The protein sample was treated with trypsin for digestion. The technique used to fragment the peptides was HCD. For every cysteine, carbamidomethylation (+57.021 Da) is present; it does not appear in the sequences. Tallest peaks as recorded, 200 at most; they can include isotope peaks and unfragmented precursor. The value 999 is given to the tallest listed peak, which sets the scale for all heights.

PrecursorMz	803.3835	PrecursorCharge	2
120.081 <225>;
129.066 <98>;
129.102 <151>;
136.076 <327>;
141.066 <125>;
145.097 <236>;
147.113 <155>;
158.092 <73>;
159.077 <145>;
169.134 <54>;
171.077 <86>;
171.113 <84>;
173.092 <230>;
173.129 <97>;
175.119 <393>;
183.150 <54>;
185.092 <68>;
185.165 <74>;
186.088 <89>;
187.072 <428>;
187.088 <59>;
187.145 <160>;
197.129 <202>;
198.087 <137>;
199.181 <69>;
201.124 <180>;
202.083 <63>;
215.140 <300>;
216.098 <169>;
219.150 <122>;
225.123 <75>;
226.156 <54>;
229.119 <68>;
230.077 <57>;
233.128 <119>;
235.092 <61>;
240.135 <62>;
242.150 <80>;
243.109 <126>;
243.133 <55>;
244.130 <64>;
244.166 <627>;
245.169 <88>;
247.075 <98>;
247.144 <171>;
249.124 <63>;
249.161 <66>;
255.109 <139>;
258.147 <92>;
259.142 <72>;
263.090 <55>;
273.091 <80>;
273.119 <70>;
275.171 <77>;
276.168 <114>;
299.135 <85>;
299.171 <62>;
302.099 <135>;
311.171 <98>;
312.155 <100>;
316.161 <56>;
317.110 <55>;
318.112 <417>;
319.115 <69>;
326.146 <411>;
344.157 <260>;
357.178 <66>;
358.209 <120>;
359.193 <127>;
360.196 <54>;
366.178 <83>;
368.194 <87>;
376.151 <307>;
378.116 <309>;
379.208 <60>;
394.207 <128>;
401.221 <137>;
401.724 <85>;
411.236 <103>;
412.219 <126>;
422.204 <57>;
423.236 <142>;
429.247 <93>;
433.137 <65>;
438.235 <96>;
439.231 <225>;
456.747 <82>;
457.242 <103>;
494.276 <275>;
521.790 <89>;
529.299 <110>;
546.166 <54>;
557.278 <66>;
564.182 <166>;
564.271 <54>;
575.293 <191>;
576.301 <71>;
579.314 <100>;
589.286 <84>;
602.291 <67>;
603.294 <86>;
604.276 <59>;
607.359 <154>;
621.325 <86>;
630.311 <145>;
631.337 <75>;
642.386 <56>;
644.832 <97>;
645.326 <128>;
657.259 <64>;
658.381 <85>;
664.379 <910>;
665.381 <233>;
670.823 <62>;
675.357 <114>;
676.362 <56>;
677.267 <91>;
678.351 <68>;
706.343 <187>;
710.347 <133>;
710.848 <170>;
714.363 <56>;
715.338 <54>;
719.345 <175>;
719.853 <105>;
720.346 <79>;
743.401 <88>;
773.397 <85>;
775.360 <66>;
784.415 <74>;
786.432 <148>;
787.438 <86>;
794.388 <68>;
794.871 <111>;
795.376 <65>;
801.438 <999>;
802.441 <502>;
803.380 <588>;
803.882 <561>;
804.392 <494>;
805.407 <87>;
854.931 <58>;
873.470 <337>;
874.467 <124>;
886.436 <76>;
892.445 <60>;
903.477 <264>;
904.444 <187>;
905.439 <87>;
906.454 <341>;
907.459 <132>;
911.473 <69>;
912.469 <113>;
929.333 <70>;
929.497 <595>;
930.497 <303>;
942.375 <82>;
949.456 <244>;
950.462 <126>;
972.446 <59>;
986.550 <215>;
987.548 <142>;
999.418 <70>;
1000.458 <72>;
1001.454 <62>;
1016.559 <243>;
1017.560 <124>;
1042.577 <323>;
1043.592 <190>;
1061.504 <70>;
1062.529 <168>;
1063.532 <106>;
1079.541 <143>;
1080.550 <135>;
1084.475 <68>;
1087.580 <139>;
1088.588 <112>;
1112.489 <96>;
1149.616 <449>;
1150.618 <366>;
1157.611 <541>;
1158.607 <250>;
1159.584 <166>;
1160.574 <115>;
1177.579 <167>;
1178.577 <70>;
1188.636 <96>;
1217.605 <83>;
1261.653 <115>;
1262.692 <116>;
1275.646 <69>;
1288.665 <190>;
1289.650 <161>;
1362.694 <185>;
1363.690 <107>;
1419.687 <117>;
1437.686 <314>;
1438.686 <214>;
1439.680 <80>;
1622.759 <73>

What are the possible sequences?
GEMMDLQHGLAFTR
Conf.: 99%
Close rivals: none in contention

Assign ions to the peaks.
175.12,y1
276.17,y2
423.24,y3
494.28,y4
607.36,y5
664.38,y6
801.44,y7
401.22,y7(2+)
929.50,y8
1042.58,y9
521.79,y9(2+)
1157.61,y10
579.31,y10(2+)
1288.67,y11
644.83,y11(2+)
1419.69,y12
710.35,y12(2+)
187.07,b2
318.11,b3
564.18,b5
677.27,b6
942.38,b8
999.42,b9
1112.49,b10
158.09,y1-NH3
259.14,y2-NH3
784.42,y7-NH3
911.47,y8-H2O
912.47,y8-NH3
546.17,b5-H2O
159.08,a2
794.87,prec-NH3(2+)
803.38,prec(2+)
242.15,internal-GLA
357.18,internal-DLQ
378.12,internal-MMD
379.21,internal-LQH
120.08,Imm-F
319.12,b3 isotope
401.72,y7(2+) isotope
665.38,y6 isotope
710.85,y12(2+) isotope
795.38,prec-NH3(2+) isotope
802.44,y7 isotope
803.88,prec(2+) isotope
930.50,y8 isotope
1158.61,y10 isotope
Likely co-fragmented peptide: AGNTIYLSGSLGLDPK (2+), giving b2 129.07, y1 147.11, b3 243.11, y2 244.17, b4 344.16, y3 359.19, b5 457.24, y5 529.30, y6 642.39, y8 786.43, y9 873.47, y10 986.55, y11 1149.62, b14 1362.69